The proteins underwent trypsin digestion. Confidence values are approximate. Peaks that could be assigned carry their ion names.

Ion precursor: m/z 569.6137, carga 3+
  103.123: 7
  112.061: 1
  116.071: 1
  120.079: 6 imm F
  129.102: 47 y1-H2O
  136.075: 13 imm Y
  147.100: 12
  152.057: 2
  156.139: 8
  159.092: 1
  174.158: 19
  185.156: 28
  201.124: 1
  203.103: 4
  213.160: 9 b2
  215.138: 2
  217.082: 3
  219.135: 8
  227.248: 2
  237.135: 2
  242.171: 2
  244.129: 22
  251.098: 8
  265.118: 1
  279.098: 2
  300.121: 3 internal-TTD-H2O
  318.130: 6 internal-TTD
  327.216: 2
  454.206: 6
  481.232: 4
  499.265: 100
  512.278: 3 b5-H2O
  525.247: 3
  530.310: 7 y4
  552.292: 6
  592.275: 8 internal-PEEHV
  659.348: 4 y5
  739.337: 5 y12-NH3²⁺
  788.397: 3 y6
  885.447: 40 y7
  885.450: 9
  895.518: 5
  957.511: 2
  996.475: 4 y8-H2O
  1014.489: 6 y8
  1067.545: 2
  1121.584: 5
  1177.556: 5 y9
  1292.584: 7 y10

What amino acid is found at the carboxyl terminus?
Lysine, written K.

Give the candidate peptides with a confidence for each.
VLTTDYEPEEHVFK (confidence 99%)

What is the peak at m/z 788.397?
The peak at m/z 788.397 comes from y6, that is, the last 6 residues (EEHVFK), charge 1+.

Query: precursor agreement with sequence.
With a calculated m/z of 569.6139, the error comes to -0.4 ppm.

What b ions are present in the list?
b2.